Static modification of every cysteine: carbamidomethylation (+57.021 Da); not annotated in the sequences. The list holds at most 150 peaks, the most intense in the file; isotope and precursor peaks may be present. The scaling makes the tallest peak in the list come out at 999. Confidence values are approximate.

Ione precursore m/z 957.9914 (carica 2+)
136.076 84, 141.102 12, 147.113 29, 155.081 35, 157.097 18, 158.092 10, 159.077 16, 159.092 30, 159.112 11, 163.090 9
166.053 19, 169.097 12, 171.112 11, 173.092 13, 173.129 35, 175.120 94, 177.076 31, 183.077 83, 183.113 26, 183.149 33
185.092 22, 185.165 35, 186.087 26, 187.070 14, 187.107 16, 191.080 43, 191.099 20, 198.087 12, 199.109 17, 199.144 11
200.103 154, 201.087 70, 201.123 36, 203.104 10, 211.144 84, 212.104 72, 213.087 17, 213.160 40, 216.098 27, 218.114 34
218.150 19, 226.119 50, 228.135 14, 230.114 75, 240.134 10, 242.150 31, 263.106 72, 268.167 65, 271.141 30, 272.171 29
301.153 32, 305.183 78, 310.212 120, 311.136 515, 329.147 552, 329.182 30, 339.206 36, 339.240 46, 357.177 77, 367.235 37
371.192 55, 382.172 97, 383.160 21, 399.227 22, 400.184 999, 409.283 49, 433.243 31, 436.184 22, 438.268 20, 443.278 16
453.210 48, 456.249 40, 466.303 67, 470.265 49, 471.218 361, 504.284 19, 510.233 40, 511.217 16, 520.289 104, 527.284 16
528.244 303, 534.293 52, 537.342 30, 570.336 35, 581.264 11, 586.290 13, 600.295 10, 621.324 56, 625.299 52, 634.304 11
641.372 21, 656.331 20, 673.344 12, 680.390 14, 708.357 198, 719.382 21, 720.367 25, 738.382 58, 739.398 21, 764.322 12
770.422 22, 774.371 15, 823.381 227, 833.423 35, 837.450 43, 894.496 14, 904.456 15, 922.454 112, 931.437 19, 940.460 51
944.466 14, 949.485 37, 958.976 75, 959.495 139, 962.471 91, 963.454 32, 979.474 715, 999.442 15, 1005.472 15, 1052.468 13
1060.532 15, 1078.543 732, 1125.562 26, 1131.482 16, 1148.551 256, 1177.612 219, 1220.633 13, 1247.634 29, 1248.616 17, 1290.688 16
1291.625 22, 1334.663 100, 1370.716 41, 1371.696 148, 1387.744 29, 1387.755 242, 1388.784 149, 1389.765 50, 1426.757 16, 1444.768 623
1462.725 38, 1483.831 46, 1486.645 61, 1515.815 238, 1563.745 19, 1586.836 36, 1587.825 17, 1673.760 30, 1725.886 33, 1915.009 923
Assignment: [Acetyl]-GTQAAGPLVVGVDSSTQSAK
Estimated confidence: 99%
Modified residues: acetylation on the N-terminus | Precursor error: -0.6 ppm | Backbone bonds with an ion: 18 of 19 | From protein: Xylulose kinase (xylB1, A0ABY3YUZ0) | Protein positions: 2-21 | Taxon: Streptomyces rimosus | Observed mass: 1913.968 Da | Stretches of unproven order: G1-T2
Peak labels: 147.113 is y1, 155.081 is internal GP, 157.097 is internal VG, 159.077 is internal SA, 173.092 is a2, 183.077 is b2-H2O, 183.149 is internal PL-CO, 185.165 is internal LV-CO, 198.087 is internal QS-H2O, 199.144 is internal VV, 200.103 is internal QA, 201.087 is b2, 201.123 is y2-NH3, 211.144 is internal PL, 212.104 is internal TQ-H2O, 213.160 is internal LV, 216.098 is internal QS, 218.150 is y2, 226.119 is internal AGP, 230.114 is internal TQ, 268.167 is internal GPL, 271.141 is internal QAA, 301.153 is a3, 305.183 is y3, 310.212 is internal PLV, 311.136 is b3-H2O, 329.147 is b3, 339.206 is internal AGPL, 367.235 is internal GPLV, 371.192 is internal VGVD, 382.172 is b4-H2O, 383.160 is b4-NH3, 400.184 is b4, 409.283 is internal PLVV, 433.243 is y4, 453.210 is b5-H2O, 466.303 is internal PLVVG, 471.218 is b5, 510.233 is b6-H2O, 511.217 is b6-NH3, 528.244 is b6, 534.293 is y5, 621.324 is y6, 625.299 is b7, 708.357 is y7, 720.367 is b8-H2O, 738.382 is b8, 823.381 is y8, 837.450 is b9, 922.454 is y9, 949.485 is p-NH3 2+, 979.474 is y10, 1060.532 is y11-H2O, 1078.543 is y11, 1177.612 is y12, 1290.688 is y13, 1370.716 is y14-NH3, 1387.744 is y14, 1426.757 is y15-H2O, 1444.768 is y15, 1515.815 is y16, 1586.836 is y17

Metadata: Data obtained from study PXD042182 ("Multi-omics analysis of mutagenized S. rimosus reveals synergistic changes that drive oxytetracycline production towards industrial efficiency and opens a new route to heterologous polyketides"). Sample source (organism): Streptomyces rimosus subsp. rimosus. Experimental condition: material: cells. Peptides were produced with trypsin as the protease. Instrument for these spectra: Q Exactive HF. Where isotope peaks gave a fragment's charge, it was converted to its singly charged m/z.